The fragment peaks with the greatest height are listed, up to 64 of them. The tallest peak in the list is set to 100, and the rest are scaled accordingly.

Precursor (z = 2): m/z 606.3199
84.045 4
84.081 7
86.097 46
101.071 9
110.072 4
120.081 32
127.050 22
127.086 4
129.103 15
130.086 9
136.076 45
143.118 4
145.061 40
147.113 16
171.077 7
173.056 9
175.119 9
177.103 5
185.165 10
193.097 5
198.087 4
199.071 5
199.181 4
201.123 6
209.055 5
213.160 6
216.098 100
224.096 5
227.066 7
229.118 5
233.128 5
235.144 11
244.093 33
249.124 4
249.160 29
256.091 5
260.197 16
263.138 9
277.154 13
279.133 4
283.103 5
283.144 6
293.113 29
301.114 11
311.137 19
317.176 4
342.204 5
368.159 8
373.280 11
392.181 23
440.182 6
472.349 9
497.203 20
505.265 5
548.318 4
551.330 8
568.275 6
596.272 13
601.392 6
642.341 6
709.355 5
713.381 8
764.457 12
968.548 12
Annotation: imm(E-H2O) 84.045; imm(K-NH3) 84.081; imm(L/I) 86.097; imm(F) 120.081; y1-H2O+ 129.103; y1-NH3+ 130.086; imm(Y) 136.076; a1+ 145.061; y1+ 147.113; b1+ 173.056; int. VI-CO 185.165; int. EV-CO 201.123; int. VI 213.160; a2+ 216.098; int. EV 229.118; b2+ 244.093; y2+ 260.197; b3-H2O+ 283.103; int. FY-CO 283.144; int. YE 293.113; b3+ 301.114; int. FY 311.137; int. EVI 342.204; int. GFY 368.159; y3+ 373.280; int. YEV 392.181; int. FYE 440.182; y4+ 472.349; int. GFYE 497.203; int. YEVI 505.265; y5+ 601.392; y6+ 764.457; y8+ 968.548
Candidate: [Carbamidomethyl]-DAGFYEVILK [likely] or D[Carbamidomethyl]AGFYEVILK [long shot]
The site of the modification is ambiguous.
Protein's organism: Mus musculus

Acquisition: Taxonomy: Mus musculus. The study asks whether intra-articular senolytic treatment (UBX0101, a p53/MDM2 interaction inhibitor) changes oxidative post-translational modifications (advanced glycation and lipoxidation end products) and protein abundance in knee joint cartilage of young and aged mice with surgically induced osteoarthritis. Young (10 week) and aged (19 month) male mice received anterior cruciate ligament transection and then vehicle or UBX0101 injections, and cartilage proteins were analysed by label-free proteomics. Cartilage digested with hyaluronidase and collagenase, sequential 1 M NaCl then guanidine HCl extraction, SDS-PAGE and trypsin digestion; label-free LC-MS/MS on Q Exactive HF with open search for oxidative PTMs. Experimental condition: strain: C57BL/6; material: knee joint cartilage; health: osteoarthritis (anterior cruciate ligament transection). The peptides result from digestion with trypsin. Data were collected on Q Exactive HF.